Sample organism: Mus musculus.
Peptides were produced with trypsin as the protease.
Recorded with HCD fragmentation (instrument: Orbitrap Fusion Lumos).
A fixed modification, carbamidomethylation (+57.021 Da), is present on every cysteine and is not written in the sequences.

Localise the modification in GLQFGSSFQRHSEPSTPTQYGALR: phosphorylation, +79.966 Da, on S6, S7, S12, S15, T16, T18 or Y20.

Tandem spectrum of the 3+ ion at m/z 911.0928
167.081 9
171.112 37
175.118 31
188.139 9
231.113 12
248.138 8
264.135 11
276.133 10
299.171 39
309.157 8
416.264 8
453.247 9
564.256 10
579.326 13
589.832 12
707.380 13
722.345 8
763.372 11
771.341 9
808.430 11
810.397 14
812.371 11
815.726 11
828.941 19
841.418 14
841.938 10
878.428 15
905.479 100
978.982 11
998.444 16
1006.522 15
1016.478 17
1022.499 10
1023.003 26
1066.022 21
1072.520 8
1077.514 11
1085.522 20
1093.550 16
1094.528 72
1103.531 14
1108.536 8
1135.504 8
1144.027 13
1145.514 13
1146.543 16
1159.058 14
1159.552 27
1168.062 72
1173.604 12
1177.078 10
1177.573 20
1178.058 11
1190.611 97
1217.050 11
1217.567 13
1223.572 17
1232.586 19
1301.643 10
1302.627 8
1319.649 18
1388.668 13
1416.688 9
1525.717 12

Site = S12; peptide = GLQFGSSFQRHS(ph)EPSTPTQYGALR. The evidence from y10 at 1093.550, y11 at 1190.611 and y12 at 1319.649 fits S12 and not S15. When tested against y10 at 1093.550, y11 at 1190.611 and y12 at 1319.649, the placement at S12 holds and the placement at T16 does not. Agreement with y14²⁺ at 812.371 and b10 at 1108.536 is found for S12 but not for S7.

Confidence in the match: 99%
Assignments: b2 171.112; y1 175.118; QF-CO internal 248.138; QF internal 276.133; b3 299.171; y4 416.264; y8²⁺ 453.247; y5 579.326; y6 707.380; b13-H3PO4²⁺ 722.345; y14-H3PO4²⁺ 763.372; b13²⁺ 771.341; y7 808.430; y14²⁺ 812.371; y15-H3PO4²⁺ 841.418; precursor-H3PO4³⁺ 878.428; y8 905.479; y17-H3PO4²⁺ 978.982; y9 1006.522; y18-H3PO4²⁺ 1022.499; y19-H3PO4²⁺ 1066.022; y10 1093.550; y20-H3PO4²⁺ 1094.528; b10 1108.536; y21-H3PO4²⁺ 1168.062; y11-NH3 1173.604; y11 1190.611; y21²⁺ 1217.050; y12-H2O 1301.643; y12-NH3 1302.627; y12 1319.649; y13-H3PO4 1388.668; y14-H3PO4 1525.717